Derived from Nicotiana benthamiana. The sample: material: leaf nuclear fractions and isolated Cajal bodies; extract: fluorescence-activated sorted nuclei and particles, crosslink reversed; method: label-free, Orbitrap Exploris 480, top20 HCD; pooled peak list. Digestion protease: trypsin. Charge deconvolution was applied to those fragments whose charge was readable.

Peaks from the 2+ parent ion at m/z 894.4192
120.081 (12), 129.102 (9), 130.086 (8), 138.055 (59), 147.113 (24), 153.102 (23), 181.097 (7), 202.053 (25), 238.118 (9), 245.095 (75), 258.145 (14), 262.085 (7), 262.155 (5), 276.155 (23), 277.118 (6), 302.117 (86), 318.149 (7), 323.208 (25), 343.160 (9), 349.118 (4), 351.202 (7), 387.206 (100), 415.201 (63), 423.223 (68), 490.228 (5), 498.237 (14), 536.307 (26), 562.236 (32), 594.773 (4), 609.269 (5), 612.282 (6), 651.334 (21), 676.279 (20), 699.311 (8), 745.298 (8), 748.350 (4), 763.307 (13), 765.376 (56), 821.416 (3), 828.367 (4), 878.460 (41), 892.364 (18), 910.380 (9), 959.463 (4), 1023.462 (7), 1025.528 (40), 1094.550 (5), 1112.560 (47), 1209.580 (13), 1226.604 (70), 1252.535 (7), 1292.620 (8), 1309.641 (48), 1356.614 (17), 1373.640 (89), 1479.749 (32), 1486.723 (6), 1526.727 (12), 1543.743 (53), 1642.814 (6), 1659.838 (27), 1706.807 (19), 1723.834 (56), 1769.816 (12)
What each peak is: 120.081 imm. F, 129.102 y1-H2O, 130.086 y1-NH3, 147.113 y1, 245.095 b2, 258.145 y2-H2O, 262.085 int. M[+15.9949]N, 276.155 y2, 277.118 int. FE, 302.117 b3, 318.149 int. GIM[+15.9949], 343.160 int. IND, 349.118 int. M[+15.9949]NS, 387.206 a4, 415.201 b4, 423.223 y3, 490.228 int. FIND, 498.237 b5-CH4SO, 536.307 y4, 562.236 b5, 612.282 b6-CH4SO, 651.334 y5, 676.279 b6, 699.311 b7-CH4SO, 745.298 b7-H2O, 748.350 y6-NH3, 763.307 b7, 765.376 y6, 878.460 y7, 892.364 b8-H2O, 910.380 b8, 959.463 b9-CH4SO, 1023.462 b9, 1025.528 y8, 1094.550 y9-H2O, 1112.560 y9, 1209.580 y10-NH3, 1226.604 y10, 1252.535 b11, 1309.641 y11-CH4SO, 1356.614 y11-NH3, 1373.640 y11, 1479.749 y13-CH4SO, 1486.723 y12, 1526.727 y13-NH3, 1543.743 y13
Ranked matches: {"[+42.0106]-AMGIM[+15.9949]NSFINDIFEK": 0.80}